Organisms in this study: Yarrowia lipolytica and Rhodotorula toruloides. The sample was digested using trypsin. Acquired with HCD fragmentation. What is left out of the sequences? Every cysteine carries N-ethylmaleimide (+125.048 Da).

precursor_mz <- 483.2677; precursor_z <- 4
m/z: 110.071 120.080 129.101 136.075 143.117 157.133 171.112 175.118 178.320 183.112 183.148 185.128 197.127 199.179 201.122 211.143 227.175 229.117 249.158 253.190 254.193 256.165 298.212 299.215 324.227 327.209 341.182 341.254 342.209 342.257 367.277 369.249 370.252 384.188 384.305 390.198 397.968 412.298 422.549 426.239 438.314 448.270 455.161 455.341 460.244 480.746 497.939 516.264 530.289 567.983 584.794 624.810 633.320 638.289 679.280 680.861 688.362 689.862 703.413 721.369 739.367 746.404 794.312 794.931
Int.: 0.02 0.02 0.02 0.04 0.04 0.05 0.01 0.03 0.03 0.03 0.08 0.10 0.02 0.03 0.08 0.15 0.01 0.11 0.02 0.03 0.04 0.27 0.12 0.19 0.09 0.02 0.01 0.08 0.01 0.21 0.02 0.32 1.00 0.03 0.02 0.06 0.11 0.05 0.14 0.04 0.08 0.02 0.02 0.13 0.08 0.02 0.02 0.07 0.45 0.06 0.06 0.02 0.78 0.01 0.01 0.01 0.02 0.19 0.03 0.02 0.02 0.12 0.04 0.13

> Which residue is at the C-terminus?
Arginine, R.

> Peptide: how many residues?
Residue count: 18.

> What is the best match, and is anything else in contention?
LDLPLLPHASSSSPPSRR
Estimated confidence: 99%

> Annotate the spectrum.
y1 175.118
y9++ 480.746
y10++ 516.264
y11++ 584.794
y11+++ 390.198
y12++ 633.320
y12+++ 422.549
y13++ 689.862
y13+++ 460.244
y14++ 746.404
y14+++ 497.939
y15++ 794.931
y15+++ 530.289
y15++++ 397.968
y16+++ 567.983
y16++++ 426.239
b2 229.117
y12-NH3++ 624.810
y13-H2O++ 680.861
a2 201.122
int(LPL) 324.227
imm. H 110.071